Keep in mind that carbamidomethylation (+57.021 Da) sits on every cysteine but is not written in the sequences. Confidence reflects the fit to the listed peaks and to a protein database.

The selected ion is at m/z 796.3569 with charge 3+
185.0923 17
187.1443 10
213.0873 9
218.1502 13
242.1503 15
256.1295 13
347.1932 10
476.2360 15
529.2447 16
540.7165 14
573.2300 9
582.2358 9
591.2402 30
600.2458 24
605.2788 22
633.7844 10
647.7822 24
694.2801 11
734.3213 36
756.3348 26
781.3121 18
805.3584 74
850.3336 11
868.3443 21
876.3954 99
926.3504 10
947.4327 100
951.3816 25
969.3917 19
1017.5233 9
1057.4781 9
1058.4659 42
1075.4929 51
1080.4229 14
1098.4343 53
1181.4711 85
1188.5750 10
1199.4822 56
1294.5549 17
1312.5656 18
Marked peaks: b2 = 185.09, y2 = 218.15, internal LQ = 242.15, b3 = 256.13, y3 = 347.19, y4 = 476.24, y10-18^2+ = 529.24, b11-18^2+ = 540.72, b12-18^2+ = 591.24, b12^2+ = 600.25, y5 = 605.28, b13-18^2+ = 647.78, b7 = 694.28, y6 = 734.32, b15^2+ = 756.33, b8 = 781.31, y7 = 805.36, b9-18 = 850.33, b9 = 868.34, y8 = 876.40, y9 = 947.43, b10-18 = 951.38, b10 = 969.39, y10-18 = 1057.48, y10-17 = 1058.47, y10 = 1075.49, b11-18 = 1080.42, b11 = 1098.43, b12-18 = 1181.47, y11 = 1188.58, b12 = 1199.48, b13-18 = 1294.55, b13 = 1312.57
Sequence: (ac)-AAAGEHDSSTETLQAAAEEEEAK [99%]
PTMs: acetylation on the N-terminus
Molecular formula: C96H151N27O44
Calculated mass: 2386.0408 Da
Precursor mass error: +3.4 ppm
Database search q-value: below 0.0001
Neutral mass: 2386.049 Da

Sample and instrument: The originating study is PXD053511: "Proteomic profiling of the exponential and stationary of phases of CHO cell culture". Taxon: Cricetulus griseus. Enzymatic digestion was performed using trypsin. Recorded with HCD fragmentation (instrument: Orbitrap Eclipse).